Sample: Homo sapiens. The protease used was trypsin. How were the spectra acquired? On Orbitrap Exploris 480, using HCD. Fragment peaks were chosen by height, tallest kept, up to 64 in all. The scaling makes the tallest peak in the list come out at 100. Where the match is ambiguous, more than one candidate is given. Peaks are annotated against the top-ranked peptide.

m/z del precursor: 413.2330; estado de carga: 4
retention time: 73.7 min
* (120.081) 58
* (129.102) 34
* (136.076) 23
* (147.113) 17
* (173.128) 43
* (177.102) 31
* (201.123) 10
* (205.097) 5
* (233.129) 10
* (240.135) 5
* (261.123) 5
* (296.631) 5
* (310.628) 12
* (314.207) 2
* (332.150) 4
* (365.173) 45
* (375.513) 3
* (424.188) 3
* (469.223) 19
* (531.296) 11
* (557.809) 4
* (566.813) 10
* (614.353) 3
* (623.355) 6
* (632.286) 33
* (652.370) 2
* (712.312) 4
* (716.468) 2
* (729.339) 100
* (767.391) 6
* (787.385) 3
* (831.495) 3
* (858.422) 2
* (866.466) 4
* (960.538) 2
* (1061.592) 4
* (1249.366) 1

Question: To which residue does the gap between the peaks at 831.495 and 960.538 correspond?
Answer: The observed gap, 129.043, agrees with the residue mass of glutamate (E), 129.043.

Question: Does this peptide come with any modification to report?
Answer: No, none.

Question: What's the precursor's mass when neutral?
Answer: A neutral mass of 1648.903 Da follows from (m/z − 1.00728) × 4.

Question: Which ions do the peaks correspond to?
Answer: 147.11 = y1 +K | 716.47 = y6 | 831.50 = y7 +D | 960.54 = y8 +E | 1061.59 = y9 +T | 531.30 = y9^2+ | 566.81 = y10^2+ +A | 623.36 = y11^2+ +L | 205.10 = b2 +GF | 129.10 = y1-H2O | 557.81 = y10-H2O^2+ | 614.35 = y11-H2O^2+ | 177.10 = a2 | 314.21 = SLL internal | 120.08 = imm. F

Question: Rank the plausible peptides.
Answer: {"GFSLLATEDKEALKK": "firm"}

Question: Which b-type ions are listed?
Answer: b2.

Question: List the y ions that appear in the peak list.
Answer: y1, y6, y7, y8, y9, y10 and y11.

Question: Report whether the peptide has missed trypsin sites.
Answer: Missed cleavages: 2; C-terminal to K10 and K14.